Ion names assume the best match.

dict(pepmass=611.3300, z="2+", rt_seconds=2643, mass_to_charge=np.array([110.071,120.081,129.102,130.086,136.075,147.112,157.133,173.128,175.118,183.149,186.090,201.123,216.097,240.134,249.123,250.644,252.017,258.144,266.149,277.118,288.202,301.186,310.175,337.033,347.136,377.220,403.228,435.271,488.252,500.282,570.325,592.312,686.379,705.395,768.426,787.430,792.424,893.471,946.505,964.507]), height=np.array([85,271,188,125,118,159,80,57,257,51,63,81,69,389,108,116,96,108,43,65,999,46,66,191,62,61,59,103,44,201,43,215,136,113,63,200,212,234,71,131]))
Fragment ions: y1 +K at 147.112, y3 +MV at 377.220, y5 +SQ at 592.312, y6 +I at 705.395, y7 +S at 792.424, y8 +T at 893.471, y9 +A at 964.507, b3 +GSL at 258.144, y1-H2O at 129.102, y1-NH3 at 130.086, y4-NH3 at 488.252, y9-H2O at 946.505, b3-H2O at 240.134, internal SQM at 347.136
Assignment: GSLATSISQMVK - fairly high
PTMs: none
Chemical formula: C51H92N14O18S
Calculated monoisotopic mass: 1220.6435 Da
Explained intensity: 37%
Bonds covered: 7 of 11
Protein: Integrin-linked kinase-associated serine/threonine phosphatase 2C (ILKAP, Q9H0C8)
Residues the ladder does not order: G1-L3, S8-Q9, M10-V11

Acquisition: Sample origin: Homo sapiens. Precursors were fragmented using HCD.